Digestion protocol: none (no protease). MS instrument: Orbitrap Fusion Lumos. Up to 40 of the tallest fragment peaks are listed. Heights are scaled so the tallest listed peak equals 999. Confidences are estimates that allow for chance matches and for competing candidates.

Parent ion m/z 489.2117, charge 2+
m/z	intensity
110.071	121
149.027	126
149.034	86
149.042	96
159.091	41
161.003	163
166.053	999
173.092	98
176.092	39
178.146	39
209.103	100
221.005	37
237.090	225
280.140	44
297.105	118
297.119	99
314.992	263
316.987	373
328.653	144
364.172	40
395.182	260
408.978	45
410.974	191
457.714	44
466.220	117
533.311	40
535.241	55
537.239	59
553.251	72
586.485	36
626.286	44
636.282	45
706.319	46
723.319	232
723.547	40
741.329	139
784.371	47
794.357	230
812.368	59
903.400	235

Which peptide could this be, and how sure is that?
WAHASTSAM[Oxidation] [high]

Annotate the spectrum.
m/z 110.07: imm. H
m/z 159.09: imm. W
m/z 166.05: y1
m/z 173.09: y2-CH4SO
m/z 209.10: internal-AH
m/z 237.09: y2
m/z 280.14: internal-AHA
m/z 395.18: b3
m/z 466.22: b4
m/z 535.24: b5-H2O
m/z 553.25: b5
m/z 636.28: b6-H2O
m/z 723.32: b7-H2O
m/z 741.33: b7
m/z 784.37: a8
m/z 794.36: b8-H2O
m/z 812.37: b8